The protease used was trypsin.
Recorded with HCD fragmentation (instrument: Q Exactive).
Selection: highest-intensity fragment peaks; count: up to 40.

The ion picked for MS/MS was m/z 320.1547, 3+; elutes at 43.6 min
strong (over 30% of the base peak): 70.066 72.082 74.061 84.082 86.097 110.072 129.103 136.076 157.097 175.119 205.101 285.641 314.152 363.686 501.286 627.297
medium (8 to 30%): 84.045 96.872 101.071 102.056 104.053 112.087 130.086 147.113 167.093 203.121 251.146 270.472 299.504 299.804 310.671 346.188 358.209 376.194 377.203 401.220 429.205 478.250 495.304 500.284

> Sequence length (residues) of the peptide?
Peptide length = 8 residues.

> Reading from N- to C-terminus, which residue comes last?
R = arginine.

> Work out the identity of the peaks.
72.082 immonium V
74.061 a1
104.053 immonium M
110.072 immonium H
112.087 immonium R-NH3
129.103 VG-CO internal
157.097 VG internal
175.119 y1
205.101 a2
285.641 y4++
314.152 y5++
363.686 y6++
376.194 y3
429.205 y7++
627.297 y5

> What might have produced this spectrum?
TMVGH(cam)NSR
Match confidence: 0.90
Other candidates: none in contention